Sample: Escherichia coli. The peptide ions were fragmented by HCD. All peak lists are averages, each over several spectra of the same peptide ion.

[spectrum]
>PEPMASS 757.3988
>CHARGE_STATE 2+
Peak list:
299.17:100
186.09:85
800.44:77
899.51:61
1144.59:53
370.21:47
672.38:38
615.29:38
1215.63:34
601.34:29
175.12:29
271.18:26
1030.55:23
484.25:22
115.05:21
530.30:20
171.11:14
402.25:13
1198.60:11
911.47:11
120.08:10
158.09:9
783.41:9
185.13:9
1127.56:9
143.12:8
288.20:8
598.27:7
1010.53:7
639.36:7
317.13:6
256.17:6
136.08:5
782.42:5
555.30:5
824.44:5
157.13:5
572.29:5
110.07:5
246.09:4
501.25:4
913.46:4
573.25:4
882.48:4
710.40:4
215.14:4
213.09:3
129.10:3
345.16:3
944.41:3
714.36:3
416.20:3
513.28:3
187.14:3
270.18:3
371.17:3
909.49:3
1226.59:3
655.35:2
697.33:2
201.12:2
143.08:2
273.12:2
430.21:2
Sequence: (+43.01)-AALANMVQAAQNLR, probability 99%
Molecular formula: C62H108N22O20S; Share of listed intensity explained: 87%; Bonds covered: 13 of 13; Organism: Escherichia coli; Residues whose order the peaks leave open: none
Identified fragments: y1 at 175.12, y2 at 288.20, y3 at 402.25, y4 at 530.30, y5 at 601.34, y6 at 672.38, y7 at 800.44, y8 at 899.51, y9 at 1030.55, y10 at 1144.59, y11 at 1215.63, b1 at 115.05, b2 at 186.09, b3 at 299.17, b4 at 370.21, b5 at 484.25, b6 at 615.29, b7 at 714.36, b9 at 913.46, b12 at 1226.59, y4-17 at 513.28, y6-17 at 655.35, y7-17 at 783.41, y8-17 at 882.48, y10-17 at 1127.56, y11-17 at 1198.60, b6-17 at 598.27, b7-17 at 697.33, a2 at 158.09, a3 at 271.18, internal-AA at 143.08, internal-AL-28 at 157.13, internal-AL at 185.13, internal-NM at 246.09, internal-ALA at 256.17, internal-ANM at 317.13, internal-NMV at 345.16, internal-ANMV at 416.20, internal-LANM at 430.21